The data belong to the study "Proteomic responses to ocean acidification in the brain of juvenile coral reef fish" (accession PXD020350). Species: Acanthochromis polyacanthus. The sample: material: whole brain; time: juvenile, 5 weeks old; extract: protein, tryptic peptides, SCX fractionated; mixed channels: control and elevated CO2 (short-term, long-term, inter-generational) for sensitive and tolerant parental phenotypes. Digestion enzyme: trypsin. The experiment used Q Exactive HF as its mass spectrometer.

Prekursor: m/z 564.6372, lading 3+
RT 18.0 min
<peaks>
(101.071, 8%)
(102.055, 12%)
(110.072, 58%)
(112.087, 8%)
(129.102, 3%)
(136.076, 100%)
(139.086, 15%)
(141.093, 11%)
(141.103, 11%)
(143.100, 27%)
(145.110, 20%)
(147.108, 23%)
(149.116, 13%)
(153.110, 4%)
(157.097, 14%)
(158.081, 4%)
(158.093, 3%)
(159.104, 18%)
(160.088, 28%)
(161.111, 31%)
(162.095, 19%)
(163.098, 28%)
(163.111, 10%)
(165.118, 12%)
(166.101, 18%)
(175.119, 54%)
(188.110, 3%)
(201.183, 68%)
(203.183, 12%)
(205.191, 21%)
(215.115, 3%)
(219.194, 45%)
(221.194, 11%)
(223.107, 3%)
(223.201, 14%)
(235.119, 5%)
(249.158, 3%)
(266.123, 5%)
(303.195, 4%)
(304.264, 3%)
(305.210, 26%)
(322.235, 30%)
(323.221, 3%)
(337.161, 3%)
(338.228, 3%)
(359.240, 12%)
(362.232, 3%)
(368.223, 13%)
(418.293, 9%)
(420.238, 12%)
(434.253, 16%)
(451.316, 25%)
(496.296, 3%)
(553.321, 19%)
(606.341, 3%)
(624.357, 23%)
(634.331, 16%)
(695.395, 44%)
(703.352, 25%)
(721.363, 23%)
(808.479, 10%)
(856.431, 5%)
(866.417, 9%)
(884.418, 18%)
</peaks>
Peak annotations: 175.119 y1, 359.240 y3, 496.296 y4, 553.321 y5, 624.357 y6, 695.395 y7, 808.479 y8, 434.253 b1, 634.331 b3, 721.363 b4, 884.418 b5, 158.093 y1-NH3, 703.352 b4-H2O, 866.417 b5-H2O, 606.341 a3, 856.431 a5, 266.123 AGH internal, 337.161 AAGH internal, 102.055 immonium E, 110.072 immonium H, 112.087 immonium R-NH3, 136.076 immonium Y, 305.210 cleaved tag
Leading candidate: [+304.2054]-EEASYIAAGHALR (0.99)
Formula: C67[13C]7H118N21[15N]O23
Monoisotopic mass: 1690.8945 Da
Mass error: -2.8 ppm
Bonds covered: 10 of 12
Precursor neutral mass: 1690.890 Da
Stretches of unproven order: E2-A3, A11-L12